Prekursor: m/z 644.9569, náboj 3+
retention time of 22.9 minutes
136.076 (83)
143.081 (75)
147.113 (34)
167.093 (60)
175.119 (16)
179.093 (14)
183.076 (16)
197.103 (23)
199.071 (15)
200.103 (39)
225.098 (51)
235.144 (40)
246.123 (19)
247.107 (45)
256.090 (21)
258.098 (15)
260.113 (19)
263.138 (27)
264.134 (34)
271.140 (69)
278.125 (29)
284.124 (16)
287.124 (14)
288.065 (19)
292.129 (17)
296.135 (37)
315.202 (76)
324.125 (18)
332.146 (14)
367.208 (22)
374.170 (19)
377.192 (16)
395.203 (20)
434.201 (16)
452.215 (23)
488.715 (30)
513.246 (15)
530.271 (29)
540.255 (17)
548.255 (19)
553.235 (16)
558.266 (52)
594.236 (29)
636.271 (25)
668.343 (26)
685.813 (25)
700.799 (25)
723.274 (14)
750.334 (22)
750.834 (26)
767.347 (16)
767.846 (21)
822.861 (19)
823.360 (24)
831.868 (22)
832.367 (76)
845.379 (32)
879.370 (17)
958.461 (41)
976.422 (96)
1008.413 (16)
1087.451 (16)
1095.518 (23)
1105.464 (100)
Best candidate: AAQYVASHPGEVC(+305.07)PAK
Probability: 90%
Alternatives: none
Modified residues: glutathionylation on C13
Chemical formula: C81H125N23O28S2
Monoisotopic mass: 1931.8506 Da
Intensity explained: 39%
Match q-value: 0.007
Species: Escherichia coli
Measured neutral mass: 1931.849 Da
Order not shown by the fragments: A6-H8, G10-V12, P14-A15
Explained peaks: y(8) 1105.464, immonium Y 136.076, y(3) 315.202, b(2) 143.081, b(3) 271.140, ASH internal 296.135, y(1) 147.113, ASH-H2O internal 278.125, y(12)(2+)+i 750.834, y(11)(2+) 700.799, y(13)-H2O(2+)+i 823.360, y(13)(2+) 831.868, y(12)(2+) 750.334, VASH internal 395.203, y(13)-H2O(2+) 822.861, y(8)(2+) 553.235, y(8)-H2O 1087.451, PGE internal 284.124, y(7) 1008.413, b(4) 434.201, y(4) 723.274

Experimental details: The biological source of the sample is Escherichia coli. Cleaved with trypsin. Fragmentation by HCD; spectra measured on Q Exactive.